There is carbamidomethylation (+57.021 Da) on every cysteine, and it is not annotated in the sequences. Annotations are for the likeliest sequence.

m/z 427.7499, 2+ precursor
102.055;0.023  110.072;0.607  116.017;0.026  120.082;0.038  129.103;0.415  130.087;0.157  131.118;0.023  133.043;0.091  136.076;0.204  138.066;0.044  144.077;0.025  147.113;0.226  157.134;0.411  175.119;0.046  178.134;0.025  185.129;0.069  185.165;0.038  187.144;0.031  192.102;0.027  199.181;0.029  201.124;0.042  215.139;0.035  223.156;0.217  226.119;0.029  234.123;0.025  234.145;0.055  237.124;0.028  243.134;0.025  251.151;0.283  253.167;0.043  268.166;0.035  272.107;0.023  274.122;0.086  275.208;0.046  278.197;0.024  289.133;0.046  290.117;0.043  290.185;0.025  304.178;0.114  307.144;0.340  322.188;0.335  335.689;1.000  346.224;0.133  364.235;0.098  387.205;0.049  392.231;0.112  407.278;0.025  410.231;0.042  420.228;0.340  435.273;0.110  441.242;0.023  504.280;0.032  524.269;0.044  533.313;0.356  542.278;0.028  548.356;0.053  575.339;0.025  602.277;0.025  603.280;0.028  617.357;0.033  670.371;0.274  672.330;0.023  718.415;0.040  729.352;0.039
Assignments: 110.072 immonium H; 129.103 y1-H2O; 130.087 y1-NH3; 133.043 immonium C(cam); 147.113 y1; 157.134 a2; 185.129 b2; 223.156 int LH-CO; 251.151 int LH; 274.122 int LC; 289.133 y2-H2O; 290.117 y2-NH3; 304.178 b3-H2O; 307.144 y2; 322.188 b3; 335.689 y5^2; 364.235 int LHI; 387.205 int ILC; 392.231 y6^2; 407.278 a4; 420.228 y3; 435.273 b4; 524.269 int HILC; 533.313 y4; 548.356 b5; 670.371 y5
Top hit: ALHILCK
Reliability: firm
Molecular formula: C38H67N11O9S | Precursor error: +1.0 ppm | Share of listed intensity explained: 80% | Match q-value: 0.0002 | Species: Plasmodium falciparum | Residues whose order the peaks leave open: none

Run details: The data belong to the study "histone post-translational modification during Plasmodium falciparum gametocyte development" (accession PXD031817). The sample was taken from Plasmodium falciparum 3D7. Recorded for this sample: strain: 3D7; material: gametocytes; extract: acid-extracted histones, in-gel digest. Protease: trypsin. Acquisition instrument: Q Exactive Plus.